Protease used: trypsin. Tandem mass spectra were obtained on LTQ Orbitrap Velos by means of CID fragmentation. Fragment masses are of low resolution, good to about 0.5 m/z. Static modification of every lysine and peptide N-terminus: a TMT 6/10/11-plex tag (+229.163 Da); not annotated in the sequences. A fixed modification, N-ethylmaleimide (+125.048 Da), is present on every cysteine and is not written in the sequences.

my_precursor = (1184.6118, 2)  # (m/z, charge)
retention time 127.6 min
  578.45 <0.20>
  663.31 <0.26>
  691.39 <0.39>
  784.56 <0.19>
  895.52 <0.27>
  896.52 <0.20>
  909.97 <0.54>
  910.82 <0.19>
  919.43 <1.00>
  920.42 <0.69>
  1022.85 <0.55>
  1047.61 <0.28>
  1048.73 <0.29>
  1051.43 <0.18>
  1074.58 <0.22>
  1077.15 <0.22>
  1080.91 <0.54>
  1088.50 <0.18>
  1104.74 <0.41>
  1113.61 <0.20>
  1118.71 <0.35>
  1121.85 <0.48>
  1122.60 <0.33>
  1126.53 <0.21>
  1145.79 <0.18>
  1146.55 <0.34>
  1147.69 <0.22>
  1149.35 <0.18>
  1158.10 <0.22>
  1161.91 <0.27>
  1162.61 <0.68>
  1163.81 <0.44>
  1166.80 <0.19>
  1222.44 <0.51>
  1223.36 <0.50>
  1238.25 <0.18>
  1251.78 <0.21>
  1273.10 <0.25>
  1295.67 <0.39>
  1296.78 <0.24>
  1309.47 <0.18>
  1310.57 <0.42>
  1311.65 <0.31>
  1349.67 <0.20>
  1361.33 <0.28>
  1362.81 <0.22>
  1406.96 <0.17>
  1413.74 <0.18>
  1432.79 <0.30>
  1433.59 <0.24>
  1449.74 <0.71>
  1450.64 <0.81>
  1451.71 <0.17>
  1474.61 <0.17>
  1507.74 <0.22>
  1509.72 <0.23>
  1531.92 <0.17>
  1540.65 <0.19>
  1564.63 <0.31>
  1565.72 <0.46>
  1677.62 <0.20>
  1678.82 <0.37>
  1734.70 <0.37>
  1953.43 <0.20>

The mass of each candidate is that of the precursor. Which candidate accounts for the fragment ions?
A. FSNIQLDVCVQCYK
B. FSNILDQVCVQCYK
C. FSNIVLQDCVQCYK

Answer: B
The number of matched b and y ions is 7 for A, 10 for B and 6 for C.

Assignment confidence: 0.99
Peak annotations:
663.31: a4
691.39: b4
895.52: y4
919.43: b6
920.42: b6 isotope
1047.61: b7
1146.55: b8
1147.69: b8 isotope
1222.44: y6
1223.36: y6 isotope
1449.74: y8
1564.63: y9
1677.62: y10